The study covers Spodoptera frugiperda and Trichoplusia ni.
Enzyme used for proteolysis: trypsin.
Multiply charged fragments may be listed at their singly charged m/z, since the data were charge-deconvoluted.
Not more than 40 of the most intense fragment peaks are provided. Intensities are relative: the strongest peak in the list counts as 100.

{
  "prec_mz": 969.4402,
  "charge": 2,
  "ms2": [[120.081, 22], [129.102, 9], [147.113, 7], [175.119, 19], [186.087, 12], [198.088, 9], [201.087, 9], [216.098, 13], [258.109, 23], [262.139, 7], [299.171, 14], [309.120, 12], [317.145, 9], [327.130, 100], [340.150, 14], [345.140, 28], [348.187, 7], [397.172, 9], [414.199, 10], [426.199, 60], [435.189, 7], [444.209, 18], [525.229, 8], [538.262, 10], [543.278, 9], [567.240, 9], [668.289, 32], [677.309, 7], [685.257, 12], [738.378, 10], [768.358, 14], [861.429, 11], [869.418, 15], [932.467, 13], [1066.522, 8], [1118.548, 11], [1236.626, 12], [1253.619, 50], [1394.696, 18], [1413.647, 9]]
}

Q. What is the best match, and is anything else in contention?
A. [Gln->pyro-Glu]-QDLGQC[Carbamidomethyl]PSTVMSLFTDR
Reliability: 99%

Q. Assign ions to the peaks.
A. 1253.619 -> y11 | 120.081 -> F immonium | 175.119 -> y1 | 869.418 -> y7 | 340.150 -> b3 | 299.171 -> internal LGQ | 685.257 -> b6 | 414.199 -> internal DLGQ | 738.378 -> y6 | 538.262 -> y4 | 397.172 -> b4 | 1413.647 -> y12 | 525.229 -> b5